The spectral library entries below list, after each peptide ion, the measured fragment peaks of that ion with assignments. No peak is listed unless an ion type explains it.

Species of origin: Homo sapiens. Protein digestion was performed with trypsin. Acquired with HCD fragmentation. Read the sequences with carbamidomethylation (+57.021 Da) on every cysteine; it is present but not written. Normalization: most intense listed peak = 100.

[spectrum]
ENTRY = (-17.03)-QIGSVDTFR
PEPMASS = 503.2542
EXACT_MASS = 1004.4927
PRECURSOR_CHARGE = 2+
ProductMz & abundance & Ion \\
117.066 & 14 & internal-GS-28 \\
120.081 & 22 & immonium F \\
145.061 & 8 & internal-GS \\
175.119 & 12 & y1 \\
197.129 & 26 & a2 \\
225.124 & 13 & b2 \\
322.188 & 9 & y2 \\
341.183 & 7 & a4 \\
351.167 & 28 & b4-18 \\
369.178 & 12 & b4 \\
382.191 & 4 & y7-18^2 \\
423.236 & 28 & y3 \\
520.253 & 6 & y4-18 \\
538.263 & 100 & y4 \\
637.332 & 47 & y5 \\
724.363 & 8 & y6 \\
763.374 & 4 & y7-18 \\
781.385 & 20 & y7 \\
Confidence: 0.99

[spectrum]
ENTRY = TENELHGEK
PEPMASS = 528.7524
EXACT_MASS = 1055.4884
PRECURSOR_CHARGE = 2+
ProductMz & abundance & Ion \\
110.071 & 17 & immonium H \\
129.102 & 56 & y1-18 \\
147.113 & 32 & y1 \\
203.103 & 58 & a2 \\
231.098 & 38 & b2 \\
333.177 & 23 & y3 \\
413.707 & 14 & y7^2 \\
469.222 & 20 & y8-18^2 \\
470.236 & 33 & y4 \\
519.745 & 15 & p-18^2 \\
583.320 & 18 & y5 \\
712.363 & 18 & y6 \\
826.405 & 100 & y7 \\
955.446 & 23 & y8 \\
Confidence: 0.99

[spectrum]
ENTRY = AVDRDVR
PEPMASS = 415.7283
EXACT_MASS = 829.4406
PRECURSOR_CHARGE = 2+
ProductMz & abundance & Ion \\
112.087 & 4 & immonium R-17 \\
143.118 & 20 & a2 \\
158.093 & 5 & y1-17 \\
171.113 & 5 & b2 \\
175.119 & 26 & y1 \\
257.161 & 5 & y2-17 \\
272.136 & 5 & internal-DR \\
273.162 & 13 & y4^2 \\
274.188 & 100 & y2 \\
371.696 & 2 & y6-17^2 \\
389.215 & 2 & y3 \\
407.216 & 2 & p-17^2 \\
442.242 & 5 & b4 \\
528.290 & 2 & y4-17 \\
540.242 & 2 & b5-17 \\
557.269 & 78 & b5 \\
628.342 & 4 & a6 \\
643.317 & 21 & y5-17 \\
656.337 & 3 & b6 \\
742.386 & 4 & y6-17 \\
Confidence: 0.98

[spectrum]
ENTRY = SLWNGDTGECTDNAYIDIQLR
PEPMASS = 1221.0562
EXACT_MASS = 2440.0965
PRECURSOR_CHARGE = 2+
ProductMz & abundance & Ion \\
159.092 & 38 & immonium W \\
173.129 & 8 & a2 \\
175.119 & 23 & y1 \\
288.204 & 18 & y2 \\
301.130 & 18 & internal-WN \\
387.204 & 14 & b3 \\
416.263 & 53 & y3 \\
473.180 & 13 & internal-WNGD \\
529.347 & 45 & y4 \\
644.374 & 100 & y5 \\
757.459 & 61 & y6 \\
920.522 & 66 & y7 \\
991.559 & 32 & y8 \\
1105.602 & 34 & y9 \\
1112.487 & 9 & y19-17^2 \\
1121.000 & 12 & y19^2 \\
1321.677 & 36 & y11 \\
1481.707 & 58 & y12 \\
1610.752 & 15 & y13 \\
1667.772 & 44 & y14 \\
1768.820 & 25 & y15 \\
1940.869 & 19 & y17 \\
Confidence: 0.99